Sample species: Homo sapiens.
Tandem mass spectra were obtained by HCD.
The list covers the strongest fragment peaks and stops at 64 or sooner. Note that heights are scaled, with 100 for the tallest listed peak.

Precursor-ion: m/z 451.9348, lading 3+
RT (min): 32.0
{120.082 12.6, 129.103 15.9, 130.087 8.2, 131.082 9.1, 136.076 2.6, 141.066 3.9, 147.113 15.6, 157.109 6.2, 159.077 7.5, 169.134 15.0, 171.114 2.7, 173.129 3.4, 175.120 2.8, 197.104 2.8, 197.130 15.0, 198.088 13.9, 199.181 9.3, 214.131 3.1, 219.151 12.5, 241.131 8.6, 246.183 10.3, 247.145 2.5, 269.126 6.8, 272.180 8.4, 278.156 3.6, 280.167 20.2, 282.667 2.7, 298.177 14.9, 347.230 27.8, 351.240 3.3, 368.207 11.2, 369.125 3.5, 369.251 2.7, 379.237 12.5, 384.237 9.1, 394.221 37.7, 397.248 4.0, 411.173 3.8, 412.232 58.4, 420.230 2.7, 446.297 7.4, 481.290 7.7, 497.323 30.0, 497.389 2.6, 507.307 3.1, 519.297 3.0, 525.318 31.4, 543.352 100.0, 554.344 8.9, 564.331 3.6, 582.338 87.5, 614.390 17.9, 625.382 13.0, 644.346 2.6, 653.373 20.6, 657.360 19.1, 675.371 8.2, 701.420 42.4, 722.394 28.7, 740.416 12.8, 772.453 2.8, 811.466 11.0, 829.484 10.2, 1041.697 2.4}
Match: RGPTLGASAPVTVK (secure, 99%)
Formula: C59H104N18O18
Explained intensity: 81%
Bonds covered: 11 of 13
From protein: E3 ubiquitin-protein ligase MSL2 (MSL2, Q9HCI7)
Position in protein: 362-375
Organism: Homo sapiens
Residues the ladder does not order: R1-G2, P3-T4
Ion assignments: y5 = 543.352 | b6 = 582.338 | b4 = 412.232 | y7 = 701.420 | b4-H2O = 394.221 | b5 = 525.318 | a5 = 497.323 | b8-H2O = 722.394 | y3 = 347.230 | b7 = 653.373 | PVT-H2O internal = 280.167 | y6 = 614.390 | y1-H2O = 129.103 | y1 = 147.113 | PV internal = 197.130 | PV-CO internal = 169.134 | PVT internal = 298.177 | a7 = 625.382 | b8 = 740.416 | y9-H2O = 811.466 | y2 = 246.183 | y9 = 829.484 | AS-CO internal = 131.082 | a4 = 384.237 | a6 = 554.344 | y5^2 = 272.180 | y1-NH3 = 130.087 | AS internal = 159.077 | y4 = 446.297 | PVTV internal = 397.248 | AS-H2O internal = 141.066 | b6-H2O = 564.331 | b2 = 214.131 | b5-H2O = 507.307 | b2-NH3 = 197.104 | y8 = 772.453 | LG internal = 171.114 | b6-H2O^2 = 282.667